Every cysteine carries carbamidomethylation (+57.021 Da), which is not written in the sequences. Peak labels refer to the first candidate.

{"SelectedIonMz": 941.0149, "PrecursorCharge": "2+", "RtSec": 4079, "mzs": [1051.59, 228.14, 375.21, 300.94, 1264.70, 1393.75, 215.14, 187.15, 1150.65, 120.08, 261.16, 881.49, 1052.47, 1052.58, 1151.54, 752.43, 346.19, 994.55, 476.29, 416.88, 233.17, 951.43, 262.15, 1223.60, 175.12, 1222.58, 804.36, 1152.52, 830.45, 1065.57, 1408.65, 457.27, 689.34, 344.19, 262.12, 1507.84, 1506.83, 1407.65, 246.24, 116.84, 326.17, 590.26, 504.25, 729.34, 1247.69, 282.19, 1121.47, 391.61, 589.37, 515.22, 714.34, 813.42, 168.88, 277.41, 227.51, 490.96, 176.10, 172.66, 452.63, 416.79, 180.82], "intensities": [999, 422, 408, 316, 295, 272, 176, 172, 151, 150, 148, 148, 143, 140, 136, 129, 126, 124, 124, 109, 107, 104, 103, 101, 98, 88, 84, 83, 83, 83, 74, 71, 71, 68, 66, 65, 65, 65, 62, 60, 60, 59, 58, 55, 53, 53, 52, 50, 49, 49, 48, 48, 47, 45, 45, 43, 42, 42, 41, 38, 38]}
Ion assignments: 175.12 (y1), 262.15 (y2), 476.29 (y4), 589.37 (y5), 752.43 (y6), 881.49 (y7), 994.55 (y8), 1051.59 (y9), 1150.65 (y10), 1264.70 (y11), 1393.75 (y12), 1506.83 (y13), 228.14 (b2), 375.21 (b3), 830.45 (b7), 1247.69 (y11-17), 813.42 (b7-17), 187.15 (internal LT-28), 215.14 (internal LT), 233.17 (internal FL-28), 261.16 (internal FL), 504.25 (internal NFLE), 120.08 (Imm-F)
Candidates:
  LNFLENVGLEYLTLSR | 0.90
Modified residues: none
Molecular formula: C86H137N21O26
Precursor mass error: +5.8 ppm
Bond coverage: 13 of 15
Protein's organism: Carnobacterium maltaromaticum
Observed mass: 1880.015 Da
Residues whose order the peaks leave open: L1-N2, T13-L14

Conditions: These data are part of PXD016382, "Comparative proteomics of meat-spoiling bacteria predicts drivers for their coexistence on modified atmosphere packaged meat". Conditions of this sample: material: bacterial cells; medium: meat simulation medium; time: exponential growth phase. The peptides come from proteins digested with trypsin. Note that the data were acquired on Q Exactive HF-X with HCD fragmentation.